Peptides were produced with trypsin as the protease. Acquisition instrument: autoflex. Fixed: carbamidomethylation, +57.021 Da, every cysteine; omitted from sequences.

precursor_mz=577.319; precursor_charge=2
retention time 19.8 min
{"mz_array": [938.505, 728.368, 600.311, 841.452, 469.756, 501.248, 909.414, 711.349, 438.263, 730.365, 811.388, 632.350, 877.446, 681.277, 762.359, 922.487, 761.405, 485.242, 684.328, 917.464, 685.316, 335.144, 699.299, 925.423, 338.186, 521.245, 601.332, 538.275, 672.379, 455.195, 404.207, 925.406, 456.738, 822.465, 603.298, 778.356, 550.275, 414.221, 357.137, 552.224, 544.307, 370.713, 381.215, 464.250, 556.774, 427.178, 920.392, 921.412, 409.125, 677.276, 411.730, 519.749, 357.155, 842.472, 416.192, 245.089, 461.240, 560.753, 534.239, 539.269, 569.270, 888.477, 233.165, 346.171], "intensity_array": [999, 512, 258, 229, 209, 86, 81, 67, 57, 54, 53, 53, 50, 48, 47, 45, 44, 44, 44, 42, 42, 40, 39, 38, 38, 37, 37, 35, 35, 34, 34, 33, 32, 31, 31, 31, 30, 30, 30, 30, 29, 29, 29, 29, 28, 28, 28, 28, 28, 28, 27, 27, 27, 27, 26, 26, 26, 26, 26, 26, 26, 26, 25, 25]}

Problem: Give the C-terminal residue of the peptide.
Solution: The residue is arginine (R).

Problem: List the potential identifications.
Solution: SKPLQVYYR
Posterior probability: 99%

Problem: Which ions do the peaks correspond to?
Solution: 461.24 y(7)-NH3^2+, 469.76 y(7)^2+, 501.25 y(3), 600.31 y(4), 601.33 int(PLQVY), 711.35 y(5)-NH3, 728.37 y(5), 841.45 y(6), 938.51 y(7)

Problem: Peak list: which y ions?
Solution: y3, y4, y5, y6 and y7.

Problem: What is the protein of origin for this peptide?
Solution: T-cell surface glycoprotein CD3 gamma chain (CD3G, P09693), residues 94 to 102.